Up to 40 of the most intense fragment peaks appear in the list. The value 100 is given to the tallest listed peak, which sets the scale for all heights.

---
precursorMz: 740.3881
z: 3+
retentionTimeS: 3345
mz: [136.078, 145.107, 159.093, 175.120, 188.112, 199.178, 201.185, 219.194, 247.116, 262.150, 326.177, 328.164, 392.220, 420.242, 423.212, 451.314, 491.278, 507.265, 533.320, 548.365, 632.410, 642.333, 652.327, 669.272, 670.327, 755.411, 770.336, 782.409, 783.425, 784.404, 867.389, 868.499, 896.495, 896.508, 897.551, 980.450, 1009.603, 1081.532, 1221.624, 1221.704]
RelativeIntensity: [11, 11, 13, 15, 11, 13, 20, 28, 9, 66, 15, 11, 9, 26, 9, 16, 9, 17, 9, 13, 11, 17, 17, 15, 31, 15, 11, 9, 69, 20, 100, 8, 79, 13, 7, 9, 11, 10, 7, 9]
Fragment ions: 175.12 -> y1 +R | 262.15 -> y2 +S | 669.27 -> y5 +EYD | 770.34 -> y6 +T | 867.39 -> y7 +P | 980.45 -> y8 +L | 1081.53 -> y9 +T | 420.24 -> b1 +[iTRAQ8plex]-D | 507.27 -> b2 +S | 670.33 -> b3 +Y | 783.43 -> b4 +L | 896.51 -> b5 +I | 1009.60 -> b6 +L | 652.33 -> b3-H2O | 642.33 -> a3 | 136.08 -> imm. Y
Match: [iTRAQ8plex]-DSYLILETLPTEYDSR, 99%
Modifications: an iTRAQ 8-plex tag on the N-terminus; Molecular formula: C92[13C]7H155N22[15N]O34; Theoretical neutral mass: 2218.1312 Da; Precursor mass error: +5.1 ppm; Share of listed intensity explained: 55%; Bond coverage: 13 of 15; From protein: 26S proteasome regulatory subunit 6A (PSMC3, P17980)

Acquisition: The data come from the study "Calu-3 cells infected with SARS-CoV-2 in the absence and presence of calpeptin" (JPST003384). The sample comes from Homo sapiens. The enzyme used for digestion was trypsin. Instrument used: TripleTOF 5600.